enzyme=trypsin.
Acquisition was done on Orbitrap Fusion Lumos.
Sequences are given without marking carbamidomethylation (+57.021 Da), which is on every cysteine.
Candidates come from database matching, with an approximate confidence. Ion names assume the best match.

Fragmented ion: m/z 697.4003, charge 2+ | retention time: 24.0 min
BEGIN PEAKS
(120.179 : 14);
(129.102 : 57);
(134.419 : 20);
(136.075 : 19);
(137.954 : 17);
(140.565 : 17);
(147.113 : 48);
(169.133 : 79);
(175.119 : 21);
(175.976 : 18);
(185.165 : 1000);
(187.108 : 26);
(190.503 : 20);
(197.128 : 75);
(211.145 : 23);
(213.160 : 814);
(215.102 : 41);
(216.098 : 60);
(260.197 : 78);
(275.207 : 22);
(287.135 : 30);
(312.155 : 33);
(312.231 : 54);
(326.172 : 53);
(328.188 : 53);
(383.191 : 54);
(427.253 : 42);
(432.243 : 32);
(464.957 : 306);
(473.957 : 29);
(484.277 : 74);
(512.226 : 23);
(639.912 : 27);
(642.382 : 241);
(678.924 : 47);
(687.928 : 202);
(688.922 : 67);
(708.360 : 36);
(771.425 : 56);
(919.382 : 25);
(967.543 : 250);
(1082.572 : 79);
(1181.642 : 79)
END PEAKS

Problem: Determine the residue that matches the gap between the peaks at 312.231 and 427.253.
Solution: The interval measures 115.022 and matches aspartate (D), residue mass 115.027.

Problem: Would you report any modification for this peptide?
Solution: Nope.

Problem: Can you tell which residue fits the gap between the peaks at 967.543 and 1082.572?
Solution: The separation is 115.029, consistent with aspartate (D) at residue mass 115.027.

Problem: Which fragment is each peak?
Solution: 129.10 y1-H2O; 147.11 y1; 169.13 int(PV-CO); 185.17 a2; 187.11 int(VD-CO); 197.13 int(PV); 211.15 int(PL); 213.16 b2; 215.10 int(VD); 260.20 y2; 312.16 int(VDP); 312.23 b3; 326.17 int(PVE); 328.19 int(IVD); 383.19 int(PLGD); 427.25 b4; 432.24 y4; 484.28 y9²⁺; 642.38 y6; 771.43 y7; 967.54 y9; 1082.57 y10; 1181.64 y11

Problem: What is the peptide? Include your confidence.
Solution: VIVDPVEPLGDLK (99%)

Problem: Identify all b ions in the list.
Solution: b2, b3 and b4.

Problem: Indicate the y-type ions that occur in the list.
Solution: y1, y2, y4, y6, y7, y9, y10 and y11.